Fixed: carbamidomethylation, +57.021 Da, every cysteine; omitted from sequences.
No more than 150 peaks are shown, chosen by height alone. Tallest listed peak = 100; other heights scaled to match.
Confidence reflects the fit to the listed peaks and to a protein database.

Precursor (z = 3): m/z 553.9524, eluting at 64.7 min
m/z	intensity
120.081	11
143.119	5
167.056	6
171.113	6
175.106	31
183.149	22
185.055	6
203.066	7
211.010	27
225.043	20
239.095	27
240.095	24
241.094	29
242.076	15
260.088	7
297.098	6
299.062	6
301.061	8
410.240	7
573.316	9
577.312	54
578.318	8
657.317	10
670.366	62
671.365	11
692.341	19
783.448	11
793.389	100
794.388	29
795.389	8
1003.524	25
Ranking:
* DSGLGLNPITDGMTLR (0.90)
Modifications: none | Molecular formula: C69H118N20O25S | Error: +3.4 ppm | Backbone bonds with an ion: 6 of 15 | Protein: Ribosome-recycling factor (frr, Q57CY0) | Position in protein: 85-100 | Observed mass: 1658.835 Da | Order taken from the database: D1-S2, L4-N7, P8-I9, G12-R16
Peak identities:
mz,ion
143.119,int(GL-CO)
171.113,int(GL)
185.055,b2-H2O
203.066,b2
242.076,b3-H2O
260.088,b3
577.312,y5
578.318,y5 13C
657.317,b7
692.341,y6
793.389,y7
794.388,y7 13C
795.389,y7 13C2
1003.524,y9

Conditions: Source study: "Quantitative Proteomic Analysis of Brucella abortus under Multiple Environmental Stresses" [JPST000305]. The specimen is from Brucella abortus. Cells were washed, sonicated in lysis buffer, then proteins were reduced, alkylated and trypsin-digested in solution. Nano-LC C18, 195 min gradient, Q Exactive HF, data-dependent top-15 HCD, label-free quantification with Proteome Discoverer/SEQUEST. Sample details: strain: 104-M; material: cells. Digest: trypsin.